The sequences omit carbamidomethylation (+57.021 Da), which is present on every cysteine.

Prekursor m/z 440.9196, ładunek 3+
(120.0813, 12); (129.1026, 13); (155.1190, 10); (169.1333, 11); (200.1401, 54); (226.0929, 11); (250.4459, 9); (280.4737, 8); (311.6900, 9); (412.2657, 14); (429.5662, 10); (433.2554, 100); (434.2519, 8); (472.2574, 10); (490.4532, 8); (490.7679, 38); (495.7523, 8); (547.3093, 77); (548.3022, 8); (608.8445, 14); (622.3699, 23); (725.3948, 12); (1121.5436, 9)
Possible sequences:
1) NILDSRPPVGPR: 0.90
Measured neutral mass: 1319.737 Da | Residues whose order the peaks leave open: N1-I2, S5-R6, P7-R12
Fragment ions:
- a2, 200.1401
- y6(2+), 311.6900
- y8(2+), 433.2554
- y9(2+), 490.7679
- y10(2+), 547.3093
- y6, 622.3699

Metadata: The study's record names Anolis carolinensis and Pogona vitticeps. The sample: material: back skin. The sample was digested using trypsin. The instrument was Orbitrap Exploris 480, and the fragmentation method was HCD.